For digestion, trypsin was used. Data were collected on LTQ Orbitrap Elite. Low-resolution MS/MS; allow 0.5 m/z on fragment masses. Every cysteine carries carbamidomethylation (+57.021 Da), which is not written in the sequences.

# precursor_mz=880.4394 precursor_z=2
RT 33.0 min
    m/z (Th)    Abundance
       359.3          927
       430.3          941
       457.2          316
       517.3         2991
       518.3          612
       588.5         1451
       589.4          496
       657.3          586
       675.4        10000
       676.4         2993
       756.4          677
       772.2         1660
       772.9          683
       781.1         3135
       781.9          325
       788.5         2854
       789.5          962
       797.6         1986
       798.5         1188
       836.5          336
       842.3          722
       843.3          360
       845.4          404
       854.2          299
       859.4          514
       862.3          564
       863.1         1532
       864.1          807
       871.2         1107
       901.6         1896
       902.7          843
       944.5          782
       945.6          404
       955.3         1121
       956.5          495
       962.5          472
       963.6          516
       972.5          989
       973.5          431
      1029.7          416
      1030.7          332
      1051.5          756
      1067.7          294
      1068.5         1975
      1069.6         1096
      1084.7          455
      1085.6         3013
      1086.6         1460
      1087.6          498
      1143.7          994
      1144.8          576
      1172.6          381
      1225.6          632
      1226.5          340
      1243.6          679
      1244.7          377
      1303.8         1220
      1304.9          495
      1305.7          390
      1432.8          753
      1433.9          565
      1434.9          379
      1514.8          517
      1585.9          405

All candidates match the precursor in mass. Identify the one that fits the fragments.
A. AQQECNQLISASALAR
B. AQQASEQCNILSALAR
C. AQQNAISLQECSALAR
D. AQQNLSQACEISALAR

A, sequence AQQECNQLISASALAR. b and y ion matches: 21 for A, 9 for B, 9 for C and 9 for D.

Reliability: near certain, 99%
Peak labels: y3 (359.3), y4 (430.3), y5 (517.3), y6 (588.5), y7 (675.4), y8 (788.5), y9 (901.6), y10 (1029.7), y11 (1143.7), y12 (1303.8), y13 (1432.8), y14^2 (781.1), b4 (457.2), b7 (859.4), b8 (972.5), b9 (1085.6), b10 (1172.6), b11 (1243.6), b14 (1514.8), b15 (1585.9), y7-H2O (657.3), y14-H2O^2 (772.2), b7-NH3 (842.3), b9-H2O (1067.7), b9-NH3 (1068.5), b11-H2O (1225.6), a8 (944.5), y5 13C (518.3), y7 13C (676.4), y8 13C (789.5), b7-NH3 13C (843.3), y9 13C (902.7), b8 13C (973.5), y10 13C (1030.7), b9-NH3 13C (1069.6), b9 13C (1086.6), y11 13C (1144.8), b11 13C (1244.7), y12 13C (1304.9), y13 13C (1433.9)